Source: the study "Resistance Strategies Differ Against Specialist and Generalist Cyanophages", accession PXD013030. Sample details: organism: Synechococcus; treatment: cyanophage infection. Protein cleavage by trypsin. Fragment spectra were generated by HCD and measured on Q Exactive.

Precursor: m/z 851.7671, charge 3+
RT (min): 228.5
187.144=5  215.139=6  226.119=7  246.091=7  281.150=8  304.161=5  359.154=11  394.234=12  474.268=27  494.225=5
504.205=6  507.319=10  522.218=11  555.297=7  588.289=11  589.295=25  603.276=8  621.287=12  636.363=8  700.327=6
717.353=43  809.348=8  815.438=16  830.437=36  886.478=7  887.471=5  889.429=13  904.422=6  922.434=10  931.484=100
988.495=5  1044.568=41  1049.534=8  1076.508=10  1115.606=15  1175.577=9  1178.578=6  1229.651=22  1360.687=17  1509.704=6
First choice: ATADYVGMLATVMNAITLQDGLER
How sure: 90%
Runners-up: -
Calculated monoisotopic mass: 2552.2615 Da
Precursor error: +7.0 ppm
Backbone bonds with an ion: 15 of 23
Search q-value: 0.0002
Neutral mass: 2552.279 Da
Ion assignments:
- 931.484: y8
- 717.353: y6
- 1044.568: y9
- 830.437: y7
- 474.268: y4
- 589.295: y5
- 1229.651: y11
- 1360.687: y12
- 1115.606: y10
- 621.287: b6
- 522.218: b5
- 359.154: b4
- 1076.508: b11-H2O
- 922.434: b9
- 1175.577: b12-H2O
- 603.276: b6-H2O
- 809.348: b8
- 226.119: b3-H2O
- 246.091: int. MN
- 700.327: y6-NH3
- 904.422: b9-H2O
- 215.139: int. IT
- 504.205: b5-H2O
- 1509.704: b15
- 494.225: a5
- 187.144: int. IT-CO
- 304.161: y2